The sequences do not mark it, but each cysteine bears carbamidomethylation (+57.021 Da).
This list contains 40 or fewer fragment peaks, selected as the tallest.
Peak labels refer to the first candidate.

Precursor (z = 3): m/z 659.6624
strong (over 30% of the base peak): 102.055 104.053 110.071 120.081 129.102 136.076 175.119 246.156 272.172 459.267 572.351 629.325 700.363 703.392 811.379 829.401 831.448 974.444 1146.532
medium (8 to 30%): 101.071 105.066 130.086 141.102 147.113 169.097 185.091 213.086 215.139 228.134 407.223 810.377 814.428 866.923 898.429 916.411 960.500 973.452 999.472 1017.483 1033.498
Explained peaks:
175.119: y1
246.156: y2
459.267: y4
572.351: y5
703.392: y6
831.448: y7
960.500: y8
629.325: b5
700.363: b6
829.401: b7
1017.483: b9
1146.532: b10
814.428: y7-NH3
898.429: b8-H2O
999.472: b9-H2O
228.134: int(IN)
101.071: Q immonium
102.055: E immonium
104.053: M immonium
Plausible peptides: {"TRLEEAESTEQMINVAR": 0.99}
Modified residues: none | Chemical formula: C80H137N25O31S | Share of listed intensity explained: 59% | Source protein: Dynein axonemal heavy chain 6 (DNAH6, Q9C0G6) | Protein positions: 3272-3288 | Taxon: Homo sapiens

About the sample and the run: The sample under study is from Homo sapiens. The sample: material: ejaculated spermatozoa. Digestion of the proteins employed trypsin. Method used for fragmentation: HCD.